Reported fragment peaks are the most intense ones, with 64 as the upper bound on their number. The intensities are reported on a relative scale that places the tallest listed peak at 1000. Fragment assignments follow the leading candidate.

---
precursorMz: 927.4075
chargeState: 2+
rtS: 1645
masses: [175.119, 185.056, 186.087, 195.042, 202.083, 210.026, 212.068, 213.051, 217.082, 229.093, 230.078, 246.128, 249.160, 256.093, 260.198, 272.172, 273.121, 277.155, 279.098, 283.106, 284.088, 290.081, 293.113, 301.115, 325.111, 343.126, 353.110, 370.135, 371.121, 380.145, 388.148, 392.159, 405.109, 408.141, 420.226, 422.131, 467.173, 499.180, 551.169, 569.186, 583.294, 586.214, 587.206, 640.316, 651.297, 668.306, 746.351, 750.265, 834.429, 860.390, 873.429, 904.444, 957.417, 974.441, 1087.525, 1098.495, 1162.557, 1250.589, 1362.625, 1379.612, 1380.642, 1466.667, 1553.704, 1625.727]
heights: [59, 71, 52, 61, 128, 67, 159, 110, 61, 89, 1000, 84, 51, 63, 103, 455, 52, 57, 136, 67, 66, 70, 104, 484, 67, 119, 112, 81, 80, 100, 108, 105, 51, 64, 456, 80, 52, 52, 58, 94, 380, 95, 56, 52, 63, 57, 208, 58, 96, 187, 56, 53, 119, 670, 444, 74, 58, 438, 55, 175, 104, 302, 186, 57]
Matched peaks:
* 230.078 = b2
* 974.441 = y7
* 301.115 = b3
* 420.226 = y3
* 1087.525 = y8
* 1250.589 = y9
* 583.294 = y4
* 1466.667 = y11
* 746.351 = y5
* 860.390 = y6
* 1553.704 = y12
* 1379.612 = y10
* 212.068 = b2-18
* 202.083 = a2
* 957.417 = y7-17
* 213.051 = b2-17
* 388.148 = b4
* 392.159 = int(NNY)
* 293.113 = int(EY)
* 260.198 = y2
* 380.145 = int(SEY)
* 586.214 = b6-18
* 229.093 = int(NN)
* 370.135 = b4-18
* 371.121 = b4-17
* 283.106 = b3-18
* 284.088 = b3-17
* 217.082 = int(SE)
* 750.265 = b7-17
* 277.155 = int(YI)
* 1362.625 = y10-17
* 273.121 = a3
* 186.087 = int(NA)
* 249.160 = int(YI-28)
Proposed sequence: DNASSEYINNYYC(+57.02)IK
How sure: high, 99%
PTMs: carbamidomethylation on C13
Calculated monoisotopic mass: 1852.7938 Da
Explained intensity: 73%
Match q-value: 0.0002
Residues the ladder does not order: D1-N2, I14-K15

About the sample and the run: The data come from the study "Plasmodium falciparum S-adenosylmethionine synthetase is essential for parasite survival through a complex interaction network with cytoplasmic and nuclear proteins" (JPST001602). The study characterises S-adenosylmethionine synthetase (PfSAMS) of Plasmodium falciparum with a conditional knockdown and proximity-dependent biotin identification (BioID). Parasite lines expressing PfSAMS fused to GFP-BirA were biotin-labelled, and biotinylated proteins from schizonts or gametocytes were enriched on streptavidin and compared with controls to define the PfSAMS interaction network. The sample: organism: Plasmodium falciparum; strain: NF54; extract: streptavidin pull-down of biotinylated proteins; method: nanoLC-MS/MS Orbitrap Exploris 480 DDA positive mode. The protease here was trypsin. The data were collected using HCD fragmentation.